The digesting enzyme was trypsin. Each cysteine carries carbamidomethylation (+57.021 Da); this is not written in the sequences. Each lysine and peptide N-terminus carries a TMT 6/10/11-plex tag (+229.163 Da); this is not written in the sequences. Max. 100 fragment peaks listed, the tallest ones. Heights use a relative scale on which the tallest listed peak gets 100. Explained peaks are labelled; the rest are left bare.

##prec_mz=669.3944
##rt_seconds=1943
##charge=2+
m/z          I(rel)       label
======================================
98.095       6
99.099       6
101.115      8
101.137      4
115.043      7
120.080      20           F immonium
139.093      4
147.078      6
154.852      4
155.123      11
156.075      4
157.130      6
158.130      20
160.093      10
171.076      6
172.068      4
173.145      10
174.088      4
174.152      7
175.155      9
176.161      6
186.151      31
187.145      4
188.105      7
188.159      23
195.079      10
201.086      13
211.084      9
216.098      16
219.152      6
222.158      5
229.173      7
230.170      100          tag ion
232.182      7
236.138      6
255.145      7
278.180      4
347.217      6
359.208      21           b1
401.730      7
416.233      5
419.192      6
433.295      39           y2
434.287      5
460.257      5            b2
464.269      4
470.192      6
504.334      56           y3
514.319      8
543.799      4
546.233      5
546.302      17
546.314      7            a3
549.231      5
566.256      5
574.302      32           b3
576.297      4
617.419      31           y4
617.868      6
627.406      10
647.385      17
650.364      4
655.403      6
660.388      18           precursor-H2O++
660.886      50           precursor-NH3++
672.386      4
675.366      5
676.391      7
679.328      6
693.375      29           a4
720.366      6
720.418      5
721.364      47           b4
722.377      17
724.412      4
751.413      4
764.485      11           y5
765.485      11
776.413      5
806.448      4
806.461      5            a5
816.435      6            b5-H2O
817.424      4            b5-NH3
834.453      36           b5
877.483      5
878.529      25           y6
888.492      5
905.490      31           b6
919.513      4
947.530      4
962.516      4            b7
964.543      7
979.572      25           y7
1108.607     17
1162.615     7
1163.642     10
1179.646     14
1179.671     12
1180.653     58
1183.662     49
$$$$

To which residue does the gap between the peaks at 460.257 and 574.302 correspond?
Spacing 114.045 -> asparagine (N), residue mass 114.043.

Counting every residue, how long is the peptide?
It has 8 residues.

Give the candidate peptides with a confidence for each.
ETNFLAGK
ID confidence: 99%

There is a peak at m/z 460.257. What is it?
The ion b2 gives the peak at m/z 460.257; it corresponds to the first 2 residues (ET), charge 1+.

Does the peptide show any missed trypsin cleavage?
The peptide contains none.

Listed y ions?
y2, y3, y4, y5, y6 and y7.